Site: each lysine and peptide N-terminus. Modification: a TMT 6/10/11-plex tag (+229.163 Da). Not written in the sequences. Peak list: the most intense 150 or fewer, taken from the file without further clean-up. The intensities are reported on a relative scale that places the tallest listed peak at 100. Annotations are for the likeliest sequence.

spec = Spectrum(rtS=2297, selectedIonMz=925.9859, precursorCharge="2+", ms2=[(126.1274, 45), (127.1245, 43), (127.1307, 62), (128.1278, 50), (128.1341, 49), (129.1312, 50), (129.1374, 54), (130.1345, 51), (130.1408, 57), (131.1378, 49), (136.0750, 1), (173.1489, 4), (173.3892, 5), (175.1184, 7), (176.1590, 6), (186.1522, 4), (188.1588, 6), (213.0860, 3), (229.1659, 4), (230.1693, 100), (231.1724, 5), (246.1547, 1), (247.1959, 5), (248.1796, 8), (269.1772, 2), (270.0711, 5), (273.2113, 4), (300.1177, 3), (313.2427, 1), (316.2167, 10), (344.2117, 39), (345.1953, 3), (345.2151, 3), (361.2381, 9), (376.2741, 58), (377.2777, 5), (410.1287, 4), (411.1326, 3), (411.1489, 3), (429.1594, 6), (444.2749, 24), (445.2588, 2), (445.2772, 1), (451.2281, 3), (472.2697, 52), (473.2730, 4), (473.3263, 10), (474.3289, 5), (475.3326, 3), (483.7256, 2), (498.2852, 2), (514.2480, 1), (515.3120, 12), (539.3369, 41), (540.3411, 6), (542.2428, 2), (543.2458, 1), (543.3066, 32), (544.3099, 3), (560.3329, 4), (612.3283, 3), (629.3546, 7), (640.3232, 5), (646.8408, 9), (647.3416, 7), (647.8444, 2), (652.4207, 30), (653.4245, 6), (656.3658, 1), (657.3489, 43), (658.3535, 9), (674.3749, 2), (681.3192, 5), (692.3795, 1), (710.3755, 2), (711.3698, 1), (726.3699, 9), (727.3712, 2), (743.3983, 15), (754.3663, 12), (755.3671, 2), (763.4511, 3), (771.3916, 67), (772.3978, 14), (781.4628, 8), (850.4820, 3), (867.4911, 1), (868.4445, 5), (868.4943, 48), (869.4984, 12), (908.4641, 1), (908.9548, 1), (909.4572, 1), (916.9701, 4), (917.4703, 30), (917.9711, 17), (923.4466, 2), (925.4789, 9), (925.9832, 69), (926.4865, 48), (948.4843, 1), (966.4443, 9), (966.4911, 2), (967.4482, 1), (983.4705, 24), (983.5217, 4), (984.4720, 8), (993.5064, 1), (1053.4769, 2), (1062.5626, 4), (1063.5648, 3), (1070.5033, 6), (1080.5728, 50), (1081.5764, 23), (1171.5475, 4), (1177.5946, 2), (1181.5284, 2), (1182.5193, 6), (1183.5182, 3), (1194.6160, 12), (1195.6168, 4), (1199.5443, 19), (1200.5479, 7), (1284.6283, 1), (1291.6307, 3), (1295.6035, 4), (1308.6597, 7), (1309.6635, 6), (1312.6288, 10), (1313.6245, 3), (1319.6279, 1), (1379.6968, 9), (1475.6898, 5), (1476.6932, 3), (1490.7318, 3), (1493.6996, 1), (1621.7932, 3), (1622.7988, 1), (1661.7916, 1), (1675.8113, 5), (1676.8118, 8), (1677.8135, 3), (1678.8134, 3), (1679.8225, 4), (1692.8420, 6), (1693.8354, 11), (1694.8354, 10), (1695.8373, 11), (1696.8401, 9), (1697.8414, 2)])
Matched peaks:
  376.2741 y1
  539.3369 y2
  652.4207 y3
  781.4628 y4
  868.4943 y5
  983.5217 y6
  1080.5728 y7
  1194.6160 y8
  1308.6597 y9
  1379.6968 y10
  344.2117 b1
  472.2697 b2
  543.3066 b3
  657.3489 b4
  771.3916 b5
  868.4445 b6
  983.4705 b7
  1070.5033 b8
  1199.5443 b9
  1312.6288 b10
  1475.6898 b11
  763.4511 y4-H2O
  850.4820 y5-H2O
  966.4911 y6-NH3
  1062.5626 y7-H2O
  1177.5946 y8-NH3
  1291.6307 y9-NH3
  1490.7318 y11-NH3
  640.3232 b4-NH3
  754.3663 b5-NH3
  966.4443 b7-NH3
  1053.4769 b8-NH3
  1181.5284 b9-H2O
  1182.5193 b9-NH3
  1295.6035 b10-NH3
  316.2167 a1
  444.2749 a2
  515.3120 a3
  629.3546 a4
  743.3983 a5
  1171.5475 a9
  1284.6283 a10
  916.9701 prec-H2O++
  917.4703 prec-NH3++
  925.9832 prec++
  213.0860 PD internal
  300.1177 PDS internal
  429.1594 PDSE internal
  542.2428 PDSEL internal
  136.0750 imm(Y)
  230.1693 tag ion
  126.1274 reporter
  127.1245 reporter
  127.1307 reporter
  128.1278 reporter
  128.1341 reporter
  129.1312 reporter
  129.1374 reporter
  130.1345 reporter
  130.1408 reporter
  131.1378 reporter
  231.1724 tag ion 13C
  345.2151 b1 13C
  377.2777 y1 13C
  445.2772 a2 13C
  473.2730 b2 13C
  540.3411 y2 13C
  544.3099 b3 13C
  653.4245 y3 13C
  658.3535 b4 13C
  755.3671 b5-NH3 13C
  772.3978 b5 13C
  869.4984 y5 13C
  917.9711 prec-NH3++ 13C
  926.4865 prec++ 13C
  967.4482 b7-NH3 13C
  984.4720 b7 13C
  1063.5648 y7-H2O 13C
  1081.5764 y7 13C
  1183.5182 b9-NH3 13C
  1195.6168 y8 13C
  1200.5479 b9 13C
  1309.6635 y9 13C
  1313.6245 b10 13C
  1476.6932 b11 13C
Top candidate: NQANNPDSELYK (confident)
Modified residues: only the fixed ones | Molecular formula: C74[13C]8H129N19[15N]2O27 | Theoretical neutral mass: 1849.9576 Da | Error: -0.2 ppm | Intensity explained: 86% | Backbone bonds with an ion: 11 of 11 | Residues whose order the peaks leave open: none

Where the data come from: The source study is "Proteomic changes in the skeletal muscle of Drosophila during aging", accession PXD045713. The sample was taken from Drosophila melanogaster. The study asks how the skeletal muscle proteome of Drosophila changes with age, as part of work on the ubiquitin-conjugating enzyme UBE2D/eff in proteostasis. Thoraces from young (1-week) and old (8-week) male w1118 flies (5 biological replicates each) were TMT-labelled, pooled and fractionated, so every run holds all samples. The sample: run type: fraction series; strain: w1118; material: thorax (skeletal muscle), male; mixed conditions: age 1 week and 8 weeks; fraction: 4. The digesting enzyme was trypsin. MS/MS on Orbitrap Fusion, fragmentation by HCD.